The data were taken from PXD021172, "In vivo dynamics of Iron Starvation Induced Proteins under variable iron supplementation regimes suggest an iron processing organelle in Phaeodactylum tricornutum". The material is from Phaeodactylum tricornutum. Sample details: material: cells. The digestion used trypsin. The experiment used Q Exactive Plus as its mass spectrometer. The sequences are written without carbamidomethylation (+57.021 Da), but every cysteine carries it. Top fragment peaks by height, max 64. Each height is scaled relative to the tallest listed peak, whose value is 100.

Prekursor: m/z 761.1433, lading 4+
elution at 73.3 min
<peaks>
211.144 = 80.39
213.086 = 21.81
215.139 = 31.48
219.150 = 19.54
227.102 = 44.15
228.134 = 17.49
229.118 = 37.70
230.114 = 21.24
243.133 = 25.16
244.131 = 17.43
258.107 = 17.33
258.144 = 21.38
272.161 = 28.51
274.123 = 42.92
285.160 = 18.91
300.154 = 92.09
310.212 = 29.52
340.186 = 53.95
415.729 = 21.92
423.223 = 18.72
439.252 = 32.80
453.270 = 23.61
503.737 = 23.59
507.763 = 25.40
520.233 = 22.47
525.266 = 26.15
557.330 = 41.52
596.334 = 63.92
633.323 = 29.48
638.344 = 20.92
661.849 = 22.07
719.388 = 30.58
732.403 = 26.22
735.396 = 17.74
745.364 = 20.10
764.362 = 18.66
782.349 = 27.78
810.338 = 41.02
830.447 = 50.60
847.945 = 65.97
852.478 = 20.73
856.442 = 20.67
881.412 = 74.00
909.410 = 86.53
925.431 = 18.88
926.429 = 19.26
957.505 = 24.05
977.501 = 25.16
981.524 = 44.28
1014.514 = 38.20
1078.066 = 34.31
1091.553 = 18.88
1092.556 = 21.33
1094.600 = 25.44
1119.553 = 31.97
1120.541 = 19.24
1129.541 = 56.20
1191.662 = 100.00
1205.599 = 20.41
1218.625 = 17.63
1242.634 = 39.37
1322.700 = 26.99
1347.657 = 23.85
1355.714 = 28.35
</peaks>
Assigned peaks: 258.144 (internal SGL); 274.123 (b2+); 300.154 (internal DLA); 310.212 (internal LVP); 340.186 (internal PEI); 439.252 (internal PIVE); 453.270 (internal PEIL); 507.763 (y10++); 719.388 (y7+); 782.349 (a7+); 810.338 (b7+); 830.447 (y24+++); 847.945 (y16++); 856.442 (y8+); 881.412 (a8+); 909.410 (b8+); 957.505 (y9+); 1014.514 (y10+); 1091.553 (a10+); 1092.556 (a10+ isotope); 1119.553 (b10+); 1129.541 (y11+); 1218.625 (b11+); 1242.634 (y12+); 1347.657 (b12+); 1355.714 (y13+)
Call: ICQESGLVPIVEPEILIDGTHDLATTAK with a sodium ion in place of a proton (+21.982 Da) (unlocalised)
Confidence in the match: highly likely
Organism: Phaeodactylum tricornutum
Precursor neutral mass: 3040.544 Da